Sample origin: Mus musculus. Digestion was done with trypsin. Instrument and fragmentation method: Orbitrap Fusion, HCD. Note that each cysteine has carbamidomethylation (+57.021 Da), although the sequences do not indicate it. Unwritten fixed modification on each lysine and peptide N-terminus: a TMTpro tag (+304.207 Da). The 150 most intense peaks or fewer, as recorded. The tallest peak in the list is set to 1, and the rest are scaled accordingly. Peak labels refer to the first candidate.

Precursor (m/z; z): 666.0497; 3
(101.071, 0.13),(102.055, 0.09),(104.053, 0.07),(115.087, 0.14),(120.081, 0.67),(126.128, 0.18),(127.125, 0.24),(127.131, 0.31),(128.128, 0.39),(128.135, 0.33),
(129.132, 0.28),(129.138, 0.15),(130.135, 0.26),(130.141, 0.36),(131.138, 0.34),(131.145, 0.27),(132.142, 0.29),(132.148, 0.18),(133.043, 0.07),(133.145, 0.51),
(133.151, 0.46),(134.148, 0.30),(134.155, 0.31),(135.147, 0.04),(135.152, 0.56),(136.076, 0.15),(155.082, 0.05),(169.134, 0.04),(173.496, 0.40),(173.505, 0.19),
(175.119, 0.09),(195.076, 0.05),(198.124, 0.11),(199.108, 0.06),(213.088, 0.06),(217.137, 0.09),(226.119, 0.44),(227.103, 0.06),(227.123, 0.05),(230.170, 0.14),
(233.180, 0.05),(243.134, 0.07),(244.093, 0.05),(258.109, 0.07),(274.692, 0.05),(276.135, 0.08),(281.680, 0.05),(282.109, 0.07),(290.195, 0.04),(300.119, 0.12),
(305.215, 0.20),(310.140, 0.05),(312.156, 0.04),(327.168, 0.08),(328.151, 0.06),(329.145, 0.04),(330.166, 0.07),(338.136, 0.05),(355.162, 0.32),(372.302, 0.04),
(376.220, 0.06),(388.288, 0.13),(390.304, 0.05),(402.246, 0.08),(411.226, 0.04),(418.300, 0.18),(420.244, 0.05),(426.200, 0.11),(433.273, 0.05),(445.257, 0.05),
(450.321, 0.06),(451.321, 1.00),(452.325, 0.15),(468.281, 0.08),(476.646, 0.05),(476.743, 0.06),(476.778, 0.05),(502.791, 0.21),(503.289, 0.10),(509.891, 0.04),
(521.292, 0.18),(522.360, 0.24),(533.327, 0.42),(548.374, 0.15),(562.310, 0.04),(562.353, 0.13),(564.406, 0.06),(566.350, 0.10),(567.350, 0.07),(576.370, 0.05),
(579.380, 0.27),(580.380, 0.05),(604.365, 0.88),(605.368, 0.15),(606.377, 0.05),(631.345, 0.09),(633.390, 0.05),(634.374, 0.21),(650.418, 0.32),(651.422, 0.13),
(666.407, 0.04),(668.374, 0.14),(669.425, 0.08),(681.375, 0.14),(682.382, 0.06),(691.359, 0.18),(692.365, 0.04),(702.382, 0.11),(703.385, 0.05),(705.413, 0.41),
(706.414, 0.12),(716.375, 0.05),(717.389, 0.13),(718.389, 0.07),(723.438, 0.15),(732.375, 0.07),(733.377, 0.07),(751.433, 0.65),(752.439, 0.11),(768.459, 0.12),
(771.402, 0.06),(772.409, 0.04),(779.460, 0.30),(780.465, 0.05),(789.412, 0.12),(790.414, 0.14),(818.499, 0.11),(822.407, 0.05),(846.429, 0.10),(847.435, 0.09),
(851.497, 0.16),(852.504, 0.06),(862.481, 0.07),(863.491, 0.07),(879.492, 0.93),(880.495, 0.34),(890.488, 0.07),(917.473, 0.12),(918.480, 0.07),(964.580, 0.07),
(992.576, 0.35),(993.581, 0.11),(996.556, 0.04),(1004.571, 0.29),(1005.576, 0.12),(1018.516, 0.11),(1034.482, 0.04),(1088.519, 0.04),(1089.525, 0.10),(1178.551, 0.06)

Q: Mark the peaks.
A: 451.321 y1+ +K, 579.380 y2+ +Q, 290.195 y2++, 650.418 y3+ +A, 779.460 y4+ +E, 1004.571 y6+ +PQ, 502.791 y6++, 418.300 b1+ +I, 533.327 b2+ +D, 604.365 b3+ +A, 751.433 b4+ +F, 879.492 b5+ +Q, 992.576 b6+ +L, 562.353 y2-NH3+, 281.680 y2-NH3++, 633.390 y3-NH3+, 890.488 y5-NH3+, 445.257 y5-H2O++, 390.304 a1+, 576.370 a3+, 723.438 a4+, 851.497 a5+, 964.580 a6+, 198.124 int. PQ-CO, 226.119 int. PQ, 258.109 int. QE, 276.135 int. FQ, 329.145 int. QEA, 355.162 int. PQE, 426.200 int. PQEA, 101.071 imm Q, 102.055 imm E, 120.081 imm F, 305.215 cleaved tag, 126.128 tag reporter, 127.125 tag reporter, 127.131 tag reporter, 128.128 tag reporter, 128.135 tag reporter, 129.132 tag reporter, 129.138 tag reporter, 130.135 tag reporter, 130.141 tag reporter, 131.138 tag reporter, 131.145 tag reporter, 132.142 tag reporter, 132.148 tag reporter, 133.145 tag reporter, 133.151 tag reporter, 134.148 tag reporter, 134.155 tag reporter, 135.147 tag reporter, 135.152 tag reporter, 227.123 int. PQ M+1, 452.325 y1+ M+1, 503.289 y6++ M+1, 580.380 y2+ M+1, 605.368 b3+ M+1, 606.377 b3+ M+2, 651.422 y3+ M+1, 752.439 b4+ M+1, 780.465 y4+ M+1, 852.504 a5+ M+1, 880.495 b5+ M+1, 993.581 b6+ M+1, 1005.576 y6+ M+1

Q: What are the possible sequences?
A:
1) IDAFQLPQEAQK (confidence 99%)

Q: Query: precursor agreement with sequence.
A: From the calculated m/z, 666.0502, an error of -0.7 ppm follows.

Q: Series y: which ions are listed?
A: y1, y2, y3, y4 and y6.

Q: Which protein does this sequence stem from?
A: Utrophin (Utrn, E9Q6R7), residues 1368 to 1379.

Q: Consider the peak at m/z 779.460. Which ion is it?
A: The peak at m/z 779.460 is y4+: the last 4 residues (EAQK), charge 1+.